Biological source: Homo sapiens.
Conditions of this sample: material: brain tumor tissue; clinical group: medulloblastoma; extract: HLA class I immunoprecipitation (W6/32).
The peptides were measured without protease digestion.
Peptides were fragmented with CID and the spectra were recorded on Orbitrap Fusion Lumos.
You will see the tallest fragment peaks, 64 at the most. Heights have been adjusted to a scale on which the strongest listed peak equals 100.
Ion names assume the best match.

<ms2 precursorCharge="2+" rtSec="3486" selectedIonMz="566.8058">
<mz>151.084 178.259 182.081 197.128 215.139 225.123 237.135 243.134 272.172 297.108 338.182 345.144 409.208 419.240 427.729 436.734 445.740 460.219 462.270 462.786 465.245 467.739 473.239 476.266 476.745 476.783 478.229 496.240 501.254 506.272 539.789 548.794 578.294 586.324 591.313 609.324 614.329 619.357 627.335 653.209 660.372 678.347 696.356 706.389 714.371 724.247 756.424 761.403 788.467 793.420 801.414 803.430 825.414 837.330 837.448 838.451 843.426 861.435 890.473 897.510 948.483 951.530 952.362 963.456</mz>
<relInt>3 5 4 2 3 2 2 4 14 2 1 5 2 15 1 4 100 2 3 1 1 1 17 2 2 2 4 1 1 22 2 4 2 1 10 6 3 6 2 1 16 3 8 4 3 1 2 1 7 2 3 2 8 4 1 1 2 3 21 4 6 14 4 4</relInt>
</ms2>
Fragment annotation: y1 182.081, y2 345.144, b8++ 476.266, y8-H2O++ 501.254, y4 586.324, b7 788.467, y6 801.414, y7 948.483, b8 951.530
Proposed peptide: LAFSQKLYY
ID confidence: 90%
Formula: C56H81N11O14
Monoisotopic mass: 1131.5964 Da
Share of listed intensity explained: 11%
Backbone bonds with an ion: 5 of 8
Source protein: Carbonic anhydrase 4 (CA4, P22748)
Residues: 250-258
Protein's organism: Homo sapiens
Observed mass: 1131.597 Da
Residues whose order the peaks leave open: L1-A2, S4-Q5, K6-L7